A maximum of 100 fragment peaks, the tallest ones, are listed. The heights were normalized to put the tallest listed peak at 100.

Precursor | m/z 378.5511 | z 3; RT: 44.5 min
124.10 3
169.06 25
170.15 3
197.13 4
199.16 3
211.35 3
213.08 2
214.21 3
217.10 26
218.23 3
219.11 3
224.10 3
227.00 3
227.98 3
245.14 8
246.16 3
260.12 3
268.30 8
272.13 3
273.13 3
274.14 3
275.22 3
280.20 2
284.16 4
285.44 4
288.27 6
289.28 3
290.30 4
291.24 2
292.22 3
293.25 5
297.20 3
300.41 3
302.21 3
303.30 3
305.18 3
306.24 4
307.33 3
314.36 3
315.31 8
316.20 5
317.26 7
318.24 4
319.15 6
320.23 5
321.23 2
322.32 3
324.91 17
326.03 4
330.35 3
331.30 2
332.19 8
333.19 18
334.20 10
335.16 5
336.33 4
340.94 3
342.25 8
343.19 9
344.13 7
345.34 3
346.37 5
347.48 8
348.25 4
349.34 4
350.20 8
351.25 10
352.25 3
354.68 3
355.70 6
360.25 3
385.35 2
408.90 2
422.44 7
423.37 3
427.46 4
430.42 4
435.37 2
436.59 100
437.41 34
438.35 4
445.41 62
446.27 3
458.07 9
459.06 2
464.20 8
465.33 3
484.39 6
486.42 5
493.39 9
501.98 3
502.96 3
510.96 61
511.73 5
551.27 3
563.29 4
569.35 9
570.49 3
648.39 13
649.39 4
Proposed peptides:
* LMQLPEFKK 0.98
PTMs: none
Molecular formula: C53H88N12O13S
Calculated monoisotopic mass: 1132.6315 Da
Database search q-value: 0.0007
Source protein: High mobility group protein (TCDM_04259, V5B1M8)
Residues: 61-69
Taxon: Trypanosoma cruzi
Stretches of unproven order: Q3-L4, P5-F7
Peaks accounted for:
275.22,y2
648.39,y5
324.91,y5^2
445.41,y7^2
510.96,y8^2
245.14,b2
217.10,a2 or y5^3
649.39,y5 13C

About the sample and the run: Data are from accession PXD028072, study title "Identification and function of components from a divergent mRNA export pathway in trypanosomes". Organism of origin: Trypanosoma cruzi Dm28c. Sample conditions: strain: Dm28c; genotype: wild type. Protease: trypsin. Instrument for these spectra: LTQ Orbitrap XL ETD. Fragment m/z values are accurate only to about 0.5.